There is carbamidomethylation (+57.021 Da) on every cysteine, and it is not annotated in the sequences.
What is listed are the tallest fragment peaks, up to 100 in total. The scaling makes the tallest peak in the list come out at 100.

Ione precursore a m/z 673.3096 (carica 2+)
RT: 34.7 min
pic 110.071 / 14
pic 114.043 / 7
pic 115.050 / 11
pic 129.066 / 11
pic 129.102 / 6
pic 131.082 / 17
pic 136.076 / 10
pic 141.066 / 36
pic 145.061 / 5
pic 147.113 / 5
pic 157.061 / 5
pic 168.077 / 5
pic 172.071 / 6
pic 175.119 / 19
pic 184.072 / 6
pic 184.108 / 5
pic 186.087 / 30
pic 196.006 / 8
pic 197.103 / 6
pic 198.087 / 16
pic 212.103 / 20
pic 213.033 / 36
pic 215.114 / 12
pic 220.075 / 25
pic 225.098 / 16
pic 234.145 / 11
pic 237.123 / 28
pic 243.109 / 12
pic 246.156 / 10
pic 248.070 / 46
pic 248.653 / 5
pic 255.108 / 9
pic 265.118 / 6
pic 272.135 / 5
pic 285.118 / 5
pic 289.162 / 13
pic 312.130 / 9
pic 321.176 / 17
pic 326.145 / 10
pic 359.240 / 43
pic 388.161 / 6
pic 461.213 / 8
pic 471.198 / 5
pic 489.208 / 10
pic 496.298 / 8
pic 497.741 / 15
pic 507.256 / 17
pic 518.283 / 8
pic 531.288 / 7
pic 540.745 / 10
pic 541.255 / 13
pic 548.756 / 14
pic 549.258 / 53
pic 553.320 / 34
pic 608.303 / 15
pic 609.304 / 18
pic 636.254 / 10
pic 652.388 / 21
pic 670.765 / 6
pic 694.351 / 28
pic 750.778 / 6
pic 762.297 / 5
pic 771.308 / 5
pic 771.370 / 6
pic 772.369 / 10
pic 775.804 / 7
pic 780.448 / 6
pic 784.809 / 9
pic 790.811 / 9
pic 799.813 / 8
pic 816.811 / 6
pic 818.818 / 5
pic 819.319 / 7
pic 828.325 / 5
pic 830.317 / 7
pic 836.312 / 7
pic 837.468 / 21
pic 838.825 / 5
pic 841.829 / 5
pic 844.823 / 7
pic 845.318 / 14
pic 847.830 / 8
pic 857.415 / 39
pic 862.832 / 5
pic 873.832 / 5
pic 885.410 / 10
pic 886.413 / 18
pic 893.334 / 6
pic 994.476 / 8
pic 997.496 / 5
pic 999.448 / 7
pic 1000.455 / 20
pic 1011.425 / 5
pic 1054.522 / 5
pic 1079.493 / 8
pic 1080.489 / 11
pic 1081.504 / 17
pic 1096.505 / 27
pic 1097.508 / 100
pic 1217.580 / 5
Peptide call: TYSHYYLENR, 0.99
PTMs: none; Molecular formula: C61H84N16O19; Calculated mass: 1344.6099 Da; Error: -3.9 ppm; Explained intensity: 18%; Backbone bonds with an ion: 7 of 9; Neutral mass: 1344.605 Da; Order not fixed by the main ion series: T1-Y2, L7-E8
Peak identities:
immonium H 110.071
immonium Y 136.076
y(1) 175.119
a(2) 237.123
b(2) 265.118
y(2)-NH3 272.135
y(2) 289.162
a(4) 461.213
b(4)-H2O 471.198
b(4) 489.208
y(7)²⁺ 497.741
y(4) 531.288
y(8)²⁺ 541.255
y(5) 694.351
y(6) 857.415
y(7) 994.476
y(8) 1081.504
Likely interfering peptide: SCPNNYTWSSK [z=2] - y(1) 147.113, y(2) 234.145, b(2) 248.070, y(3) 321.176, y(4) 507.256, y(5) 608.303, y(6) 771.370, y(7) 885.410, y(8) 999.448, y(9) 1096.505

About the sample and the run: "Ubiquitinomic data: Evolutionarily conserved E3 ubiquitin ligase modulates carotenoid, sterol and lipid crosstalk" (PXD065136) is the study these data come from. This one is from Phaffia rhodozyma. Sample details: strain: CBS 6938; material: cells; time: 12 h culture; extract: K-ε-GG ubiquitin remnant peptide enrichment. Peptides were generated by digestion with trypsin. Data were collected with HCD fragmentation on Q Exactive HF-X.